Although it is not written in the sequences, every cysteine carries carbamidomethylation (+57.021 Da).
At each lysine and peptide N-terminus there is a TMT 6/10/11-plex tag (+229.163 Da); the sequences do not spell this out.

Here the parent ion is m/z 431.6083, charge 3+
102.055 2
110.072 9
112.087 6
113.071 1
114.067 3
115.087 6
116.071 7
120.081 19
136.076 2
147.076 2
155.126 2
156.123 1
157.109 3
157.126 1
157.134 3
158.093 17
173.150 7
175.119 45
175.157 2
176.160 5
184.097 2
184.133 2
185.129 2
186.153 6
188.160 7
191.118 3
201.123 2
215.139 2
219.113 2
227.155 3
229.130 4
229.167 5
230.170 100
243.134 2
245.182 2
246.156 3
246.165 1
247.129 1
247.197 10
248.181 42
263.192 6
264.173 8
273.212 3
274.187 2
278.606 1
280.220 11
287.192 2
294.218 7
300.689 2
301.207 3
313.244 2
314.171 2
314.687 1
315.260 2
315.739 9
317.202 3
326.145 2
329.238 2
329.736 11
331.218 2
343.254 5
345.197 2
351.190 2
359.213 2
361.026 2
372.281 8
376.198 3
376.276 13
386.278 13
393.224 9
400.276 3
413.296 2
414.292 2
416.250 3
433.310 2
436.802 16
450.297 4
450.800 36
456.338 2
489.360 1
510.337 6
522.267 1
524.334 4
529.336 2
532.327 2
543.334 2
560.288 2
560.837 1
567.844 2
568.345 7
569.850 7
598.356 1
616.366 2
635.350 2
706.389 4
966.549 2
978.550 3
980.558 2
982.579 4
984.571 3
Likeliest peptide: KALEFAR - 0.99
Mods: only the fixed ones
Calculated mass: 1291.8018 Da
Precursor mass error: +1.0 ppm
Explained intensity: 47%
Bond coverage: 6 of 6
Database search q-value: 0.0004
From protein: Gfo/Idh/MocA-like oxidoreductase N-terminal domain-containing protein (EHUX00137_LOCUS18979, A0A6V2RGI0)
Organism: Emiliania huxleyi
Observed mass: 1291.803 Da
Order not fixed by the main ion series: none
Explained peaks: imm E 102.055, imm R-NH3 112.087, imm F 120.081, y1-H2O 157.109, y1-NH3 158.093, y1 175.119, y2-NH3 229.130, whole tag 230.170, y2 246.156, b1 2+ 294.218, ALE internal 314.171, b2 2+ 329.736, y3-NH3 376.198, b3 2+ 386.278, y3 393.224, b4 2+ 450.800, y4 522.267, b5 2+ 524.334, y5 635.350, y6 706.389

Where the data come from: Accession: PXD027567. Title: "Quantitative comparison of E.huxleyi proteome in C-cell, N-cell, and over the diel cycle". The sample comes from Emiliania huxleyi. Enzyme: trypsin. Acquired on Q Exactive HF with HCD.